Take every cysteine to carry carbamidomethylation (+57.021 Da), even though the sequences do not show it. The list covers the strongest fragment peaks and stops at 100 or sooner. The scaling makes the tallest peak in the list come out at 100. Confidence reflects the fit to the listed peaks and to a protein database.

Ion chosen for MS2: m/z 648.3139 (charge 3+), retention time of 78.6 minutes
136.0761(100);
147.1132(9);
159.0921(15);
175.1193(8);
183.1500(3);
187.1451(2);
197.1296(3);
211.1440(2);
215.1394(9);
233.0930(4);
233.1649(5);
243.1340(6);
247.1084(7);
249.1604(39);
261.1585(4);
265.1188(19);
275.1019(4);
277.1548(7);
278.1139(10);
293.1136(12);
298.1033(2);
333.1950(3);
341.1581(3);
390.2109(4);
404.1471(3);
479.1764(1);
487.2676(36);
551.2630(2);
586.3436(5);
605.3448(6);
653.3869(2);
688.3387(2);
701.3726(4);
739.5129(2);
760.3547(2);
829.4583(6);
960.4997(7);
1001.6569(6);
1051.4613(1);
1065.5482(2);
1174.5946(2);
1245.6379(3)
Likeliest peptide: YLEYEADVMKDVPGWK
Estimated confidence: 0.99
Molecular formula: C90H131N19O27S
Error: +0.8 ppm
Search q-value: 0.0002
Ions assigned: Imm-Y (136.0761), y1 (147.1132), Imm-W (159.0921), int VP (197.1296), int LE-CO (215.1394), int LE (243.1340), a2 (249.1604), int EY-CO (265.1188), int EY-H2O (275.1019), b2 (277.1548), int EY (293.1136), y2 (333.1950), y3 (390.2109), int YEAD (479.1764), y4 (487.2676), y5 (586.3436), y6 (701.3726), y7 (829.4583), y8 (960.4997), y10 (1174.5946), y11 (1245.6379)

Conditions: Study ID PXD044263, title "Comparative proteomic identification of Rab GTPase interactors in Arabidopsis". Sampled organism(s): Arabidopsis thaliana. Recorded for this sample: strain: Col-0; material: roots; treatment: naphthyl acetic acid; dose: 5 µM; time: 3 days after treatment (17 days growth); medium: 0.3x Murashige and Skoog, 1% sucrose, liquid; extract: anti-GFP co-immunoprecipitation of crosslinked microsomes. The enzyme used for digestion was trypsin. Spectra from Q Exactive.